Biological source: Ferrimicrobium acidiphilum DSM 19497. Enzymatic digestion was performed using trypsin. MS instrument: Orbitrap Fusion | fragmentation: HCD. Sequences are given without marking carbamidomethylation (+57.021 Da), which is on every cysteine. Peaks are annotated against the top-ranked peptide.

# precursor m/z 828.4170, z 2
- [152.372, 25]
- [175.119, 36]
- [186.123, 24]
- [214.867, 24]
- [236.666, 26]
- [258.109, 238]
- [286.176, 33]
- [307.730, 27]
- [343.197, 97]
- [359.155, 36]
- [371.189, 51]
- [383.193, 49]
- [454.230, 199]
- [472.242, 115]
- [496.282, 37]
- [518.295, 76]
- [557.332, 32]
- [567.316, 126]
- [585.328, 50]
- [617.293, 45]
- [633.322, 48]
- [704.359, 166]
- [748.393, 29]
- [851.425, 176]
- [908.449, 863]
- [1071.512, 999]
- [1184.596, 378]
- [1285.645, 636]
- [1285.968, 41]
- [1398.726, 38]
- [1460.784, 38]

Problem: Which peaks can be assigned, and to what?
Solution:
  175.119 y1 +R
  518.295 y4 +TLE
  633.322 y5 +D
  704.359 y6 +A
  851.425 y7 +F
  908.449 y8 +G
  1071.512 y9 +Y
  1184.596 y10 +L
  1285.645 y11 +T
  1398.726 y12 +I
  258.109 b3 +ADA
  371.189 b4 +I
  472.242 b5 +T
  585.328 b6 +L
  748.393 b7 +Y
  454.230 b5-18
  567.316 b6-18
  343.197 a4
  557.332 a6
  286.176 int(AIT)

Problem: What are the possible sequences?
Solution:
- ADAITLYGFADTLER (99%)